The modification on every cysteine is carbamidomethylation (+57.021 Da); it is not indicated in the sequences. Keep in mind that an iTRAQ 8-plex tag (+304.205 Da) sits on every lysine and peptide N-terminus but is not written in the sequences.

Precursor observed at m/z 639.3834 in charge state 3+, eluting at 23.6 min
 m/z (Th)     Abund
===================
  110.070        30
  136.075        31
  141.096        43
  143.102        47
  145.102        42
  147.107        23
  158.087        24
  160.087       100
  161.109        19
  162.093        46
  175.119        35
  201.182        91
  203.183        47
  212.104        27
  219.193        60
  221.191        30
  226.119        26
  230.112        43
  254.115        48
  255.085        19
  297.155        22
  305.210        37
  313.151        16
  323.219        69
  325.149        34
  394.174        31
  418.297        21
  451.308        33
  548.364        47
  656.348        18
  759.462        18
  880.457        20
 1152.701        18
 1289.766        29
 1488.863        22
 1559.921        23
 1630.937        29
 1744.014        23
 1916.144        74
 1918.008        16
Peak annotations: y1 +R = 175.12 | y8 = 880.46 | b1 +I = 418.30 | parent = 1916.14 | Imm-Y = 136.08
Candidate: IVSKEGVSGLYR - probable
Monoisotopic mass: 1915.1352 Da
Precursor mass error: -3.6 ppm
Intensity explained: 13%
Cleavages seen: 3 of 11
Protein match: Mitochondrial adenyl nucleotide antiporter SLC25A24 (Slc25a24, Q8BMD8)
Residues: 432-443
Taxon: Mus musculus
Order not fixed by the main ion series: V2-K4, E5-Y11

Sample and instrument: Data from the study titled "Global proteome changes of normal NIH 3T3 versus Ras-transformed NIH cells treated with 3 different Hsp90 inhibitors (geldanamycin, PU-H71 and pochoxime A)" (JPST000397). Sample from Mus musculus. Experimental condition: material: cultured fibroblast cells; time: 24 h treatment; medium: DMEM with 10% fetal bovine serum; mixed in run: normal NIH-3T3 and Ras-transformed NIH-3T3 cells treated with vehicle (DMSO), geldanamycin, PU-H71 or pochoxime A. Peptides were produced with trypsin as the protease. The experiment used TripleTOF 5600 as its mass spectrometer.